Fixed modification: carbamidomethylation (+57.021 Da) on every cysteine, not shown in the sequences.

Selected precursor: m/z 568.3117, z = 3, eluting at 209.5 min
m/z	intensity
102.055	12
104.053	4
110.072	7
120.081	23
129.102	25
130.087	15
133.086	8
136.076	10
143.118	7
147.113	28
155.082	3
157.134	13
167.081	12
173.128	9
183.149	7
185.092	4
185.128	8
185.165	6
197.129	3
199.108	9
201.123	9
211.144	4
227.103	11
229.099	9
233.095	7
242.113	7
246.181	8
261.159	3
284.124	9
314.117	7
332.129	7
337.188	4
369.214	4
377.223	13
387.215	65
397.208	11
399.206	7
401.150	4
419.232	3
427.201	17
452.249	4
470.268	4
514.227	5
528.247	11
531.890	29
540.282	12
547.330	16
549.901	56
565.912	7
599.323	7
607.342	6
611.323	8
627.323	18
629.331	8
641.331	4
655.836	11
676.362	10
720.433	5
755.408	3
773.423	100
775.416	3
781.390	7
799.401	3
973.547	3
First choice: EMALLATSLPEGIMVK
Certainty: very high, 99%
Theoretical neutral mass: 1701.9045 Da | Precursor mass error: +5.1 ppm | Explained intensity: 62% | Organism: Homo sapiens
Explained peaks: 102.055: a1; 104.053: immonium M; 129.102: y1-H2O; 130.087: y1-NH3; 147.113: y1; 157.134: AL-CO internal; 173.128: SL-CO internal; 183.149: LP-CO internal; 185.128: AL internal; 199.108: PE-CO internal; 201.123: SL internal; 211.144: LP internal; 227.103: PE internal; 233.095: a2; 246.181: y2; 284.124: PEG internal; 314.117: b3-H2O; 332.129: b3; 377.223: y3; 387.215: y7++; 397.208: LPEG internal; 427.201: b4-H2O; 528.247: PEGIM internal; 540.282: b5-H2O; 547.330: y5; 611.323: b6-H2O; 629.331: b6; 676.362: y6; 755.408: y7-H2O; 773.423: y7; 799.401: b8-H2O; 973.547: y9

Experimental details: The origin of the sample is Homo sapiens. Sample conditions: material: colorectal tissue, microdissected cells (FFPE); clinical group: cancer. Cleaved with trypsin. Ion dissociation was performed by HCD.